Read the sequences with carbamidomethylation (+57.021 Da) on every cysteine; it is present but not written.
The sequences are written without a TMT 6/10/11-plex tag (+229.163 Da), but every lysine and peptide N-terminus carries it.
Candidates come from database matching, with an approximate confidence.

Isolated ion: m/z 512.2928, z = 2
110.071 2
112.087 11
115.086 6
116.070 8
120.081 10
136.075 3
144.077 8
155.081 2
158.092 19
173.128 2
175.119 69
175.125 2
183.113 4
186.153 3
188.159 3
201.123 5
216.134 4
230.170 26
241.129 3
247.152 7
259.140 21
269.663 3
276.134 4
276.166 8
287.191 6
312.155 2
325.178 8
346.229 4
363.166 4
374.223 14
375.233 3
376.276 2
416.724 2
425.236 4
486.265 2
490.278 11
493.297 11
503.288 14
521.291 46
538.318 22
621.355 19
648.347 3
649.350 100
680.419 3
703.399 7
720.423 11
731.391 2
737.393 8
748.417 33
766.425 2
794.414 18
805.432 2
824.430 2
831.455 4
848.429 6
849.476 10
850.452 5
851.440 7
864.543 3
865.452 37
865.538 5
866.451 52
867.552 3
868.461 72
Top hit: GSFQVTR [confident, 99%]
Modifications: only the fixed ones | Calculated mass: 1022.5712 Da | Precursor error: -0.1 ppm | Intensity explained: 57% | Cleavages seen: 6 of 6 | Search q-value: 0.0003 | Protein match: Peroxisomal multifunctional enzyme type 2 (Hsd17b4, P51660) | Location: 126-132 | Organism: Mus musculus | Neutral mass: 1022.571 Da | Residues whose order the peaks leave open: none
Fragment ions:
* 175.119 = y1
* 276.166 = y2
* 375.233 = y3
* 503.288 = y4
* 737.393 = y6
* 287.191 = b1
* 374.223 = b2
* 521.291 = b3
* 649.350 = b4
* 748.417 = b5
* 158.092 = y1-NH3
* 259.140 = y2-NH3
* 486.265 = y4-NH3
* 731.391 = b5-NH3
* 831.455 = b6-H2O
* 346.229 = a2
* 493.297 = a3
* 621.355 = a4
* 720.423 = a5
* 173.128 = internal VT-CO
* 183.113 = internal VT-H2O
* 201.123 = internal VT
* 276.134 = internal FQ
* 363.166 = internal SFQ
* 112.087 = immonium R-NH3
* 120.081 = immonium F
* 230.170 = tag ion

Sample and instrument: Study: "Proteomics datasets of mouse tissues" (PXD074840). The sample material stems from Mus musculus. Sample conditions: strain: C57BL/6N; sex: male and female mixed in TMT set. Peptides were produced with trypsin as the protease. Instrument: Orbitrap Exploris 240, HCD.